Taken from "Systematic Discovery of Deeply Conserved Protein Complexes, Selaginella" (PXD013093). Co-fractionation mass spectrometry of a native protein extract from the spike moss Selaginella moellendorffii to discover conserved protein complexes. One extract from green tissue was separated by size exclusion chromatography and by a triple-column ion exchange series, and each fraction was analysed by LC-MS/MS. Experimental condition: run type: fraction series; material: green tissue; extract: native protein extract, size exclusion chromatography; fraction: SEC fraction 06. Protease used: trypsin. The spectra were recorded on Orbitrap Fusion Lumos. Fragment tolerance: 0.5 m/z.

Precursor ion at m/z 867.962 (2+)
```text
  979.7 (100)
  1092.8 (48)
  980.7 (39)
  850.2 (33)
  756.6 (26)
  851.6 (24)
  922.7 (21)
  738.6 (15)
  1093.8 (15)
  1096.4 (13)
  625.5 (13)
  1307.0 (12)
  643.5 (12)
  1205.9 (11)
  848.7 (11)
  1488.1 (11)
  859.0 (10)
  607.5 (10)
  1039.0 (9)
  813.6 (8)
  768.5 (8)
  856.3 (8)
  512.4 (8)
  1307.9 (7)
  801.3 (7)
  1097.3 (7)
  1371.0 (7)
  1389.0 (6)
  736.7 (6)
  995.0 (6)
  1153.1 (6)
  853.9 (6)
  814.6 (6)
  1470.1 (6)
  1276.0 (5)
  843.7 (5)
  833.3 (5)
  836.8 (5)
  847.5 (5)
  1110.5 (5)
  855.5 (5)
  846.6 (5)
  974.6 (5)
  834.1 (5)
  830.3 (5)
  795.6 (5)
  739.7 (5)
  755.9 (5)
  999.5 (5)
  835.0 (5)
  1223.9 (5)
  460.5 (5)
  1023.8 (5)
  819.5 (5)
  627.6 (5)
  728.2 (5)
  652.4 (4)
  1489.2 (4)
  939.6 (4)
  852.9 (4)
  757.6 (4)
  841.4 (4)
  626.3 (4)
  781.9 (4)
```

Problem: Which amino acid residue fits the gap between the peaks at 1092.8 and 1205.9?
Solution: Gap of 113.1 observed, consistent with residue mass 113.1 for leucine or isoleucine (L/I).

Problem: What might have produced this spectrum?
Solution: EDALTLLGADEFLVTK 0.99

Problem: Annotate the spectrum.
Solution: 460.5 (y4+); 607.5 (y5+); 736.7 (y6+); 851.6 (y7+); 922.7 (y8+); 979.7 (y9+); 1092.8 (y10+); 1205.9 (y11+); 1307.0 (y12+); 643.5 (b6+); 756.6 (b7+); 813.6 (b8+); 1488.1 (b14+); 512.4 (b5-H2O+); 625.5 (b6-H2O+); 738.6 (b7-H2O+); 795.6 (b8-H2O+); 859.0 (precursor-H2O++); 626.3 (b6-H2O+ 13C); 739.7 (b7-H2O+ 13C); 757.6 (b7+ 13C); 814.6 (b8+ 13C); 980.7 (y9+ 13C); 1093.8 (y10+ 13C); 1307.9 (y12+ 13C); 1489.2 (b14+ 13C)

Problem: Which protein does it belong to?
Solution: Enoyl reductase (ER) domain-containing protein (SELMODRAFT_268735, D8SJJ0), residues 216 to 231 (shared; other genes: 3).